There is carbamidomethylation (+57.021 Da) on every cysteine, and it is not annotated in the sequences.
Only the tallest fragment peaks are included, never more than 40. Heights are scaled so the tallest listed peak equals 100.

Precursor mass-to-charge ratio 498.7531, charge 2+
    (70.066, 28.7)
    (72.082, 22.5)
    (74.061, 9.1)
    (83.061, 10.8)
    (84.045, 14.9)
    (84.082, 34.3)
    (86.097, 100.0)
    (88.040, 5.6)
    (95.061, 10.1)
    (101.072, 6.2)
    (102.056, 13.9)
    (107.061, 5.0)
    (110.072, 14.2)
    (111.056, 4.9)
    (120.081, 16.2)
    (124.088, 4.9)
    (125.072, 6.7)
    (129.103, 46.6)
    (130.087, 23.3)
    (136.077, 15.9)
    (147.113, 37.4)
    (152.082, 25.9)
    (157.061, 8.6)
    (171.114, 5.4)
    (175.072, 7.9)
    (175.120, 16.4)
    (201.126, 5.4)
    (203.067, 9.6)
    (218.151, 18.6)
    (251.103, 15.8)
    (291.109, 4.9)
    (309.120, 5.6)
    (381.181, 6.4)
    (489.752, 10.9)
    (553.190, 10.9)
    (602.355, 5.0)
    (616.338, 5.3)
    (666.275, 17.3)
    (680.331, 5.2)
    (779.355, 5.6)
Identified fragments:
- imm. E-H2O, 84.045
- imm. K-NH3, 84.082
- imm. L/I, 86.097
- imm. D, 88.040
- imm. E, 102.056
- imm. H, 110.072
- y1-H2O, 129.103
- y1-NH3, 130.087
- y1, 147.113
- a1, 152.082
- y2-NH3, 201.126
- y2, 218.151
- b2-H2O, 291.109
- b2, 309.120
- b6-H2O++, 381.181
- p-H2O++, 489.752
- b4, 553.190
- b5, 666.275
- b6, 779.355
Putative peptide: (+42.01)-HEDELLAK (confidence 0.90)
Monoisotopic mass: 995.4924 Da
Error: -0.7 ppm
Intensity explained: 65%
Cleavages seen: 5 of 7
Taxon: Mus musculus

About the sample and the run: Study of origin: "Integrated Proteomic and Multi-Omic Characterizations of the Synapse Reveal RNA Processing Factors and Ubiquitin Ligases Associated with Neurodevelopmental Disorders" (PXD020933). The study covers Homo sapiens and Mus musculus. Sample details: material: cortex; genotype: wild type; treatment: immunoprecipitation with anti-CUL3; time: adult; extract: immunoprecipitate. The enzyme used for digestion was trypsin. Spectra from Q Exactive, fragmentation method HCD.